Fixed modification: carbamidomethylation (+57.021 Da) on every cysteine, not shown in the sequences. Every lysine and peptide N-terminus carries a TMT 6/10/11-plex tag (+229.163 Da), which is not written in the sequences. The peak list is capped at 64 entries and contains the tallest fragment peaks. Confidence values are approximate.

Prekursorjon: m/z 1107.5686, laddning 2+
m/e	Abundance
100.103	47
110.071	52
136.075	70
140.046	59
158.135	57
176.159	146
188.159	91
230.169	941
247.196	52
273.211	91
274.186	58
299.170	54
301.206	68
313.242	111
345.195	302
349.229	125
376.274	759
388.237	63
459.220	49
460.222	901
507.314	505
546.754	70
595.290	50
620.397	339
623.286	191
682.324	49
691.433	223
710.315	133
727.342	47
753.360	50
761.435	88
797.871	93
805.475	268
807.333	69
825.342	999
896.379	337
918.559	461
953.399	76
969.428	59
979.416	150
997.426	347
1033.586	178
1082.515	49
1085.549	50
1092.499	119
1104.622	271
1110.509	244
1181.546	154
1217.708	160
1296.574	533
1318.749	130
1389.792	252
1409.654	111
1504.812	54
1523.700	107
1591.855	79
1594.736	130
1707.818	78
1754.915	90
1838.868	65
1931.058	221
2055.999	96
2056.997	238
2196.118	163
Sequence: DDYSDATLADINALMK
How sure: secure
Modified residues: only the fixed ones
Precursor mass error: -2.9 ppm
Intensity explained: 82%
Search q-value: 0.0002
Peak identities:
- 376.27: y1 +K
- 507.31: y2 +M
- 620.40: y3 +L
- 691.43: y4 +A
- 805.48: y5 +N
- 918.56: y6 +I
- 1033.59: y7 +D
- 1104.62: y8 +A
- 1217.71: y9 +L
- 1318.75: y10 +T
- 1389.79: y11 +A
- 1504.81: y12 +D
- 1591.86: y13 +S
- 1754.92: y14 +Y
- 345.20: b1 +D
- 460.22: b2 +D
- 623.29: b3 +Y
- 710.32: b4 +S
- 825.34: b5 +D
- 896.38: b6 +A
- 997.43: b7 +T
- 1110.51: b8 +L
- 1181.55: b9 +A
- 1296.57: b10 +D
- 1409.65: b11 +I
- 1523.70: b12 +N
- 1594.74: b13 +A
- 1707.82: b14 +L
- 1838.87: b15 +M
- 807.33: b5-H2O
- 979.42: b7-H2O
- 1092.50: b8-H2O
- 595.29: a3
- 682.32: a4
- 969.43: a7
- 1082.52: a8
- 299.17: int INA
- 136.08: imm(Y)
- 230.17: whole tag

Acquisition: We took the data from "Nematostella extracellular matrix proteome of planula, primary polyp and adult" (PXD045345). The sample comes from Nematostella vectensis. Experimental condition: material: decellularized mesoglea (extracellular matrix). Digestion of the proteins employed trypsin. Note that the instrument was Q Exactive.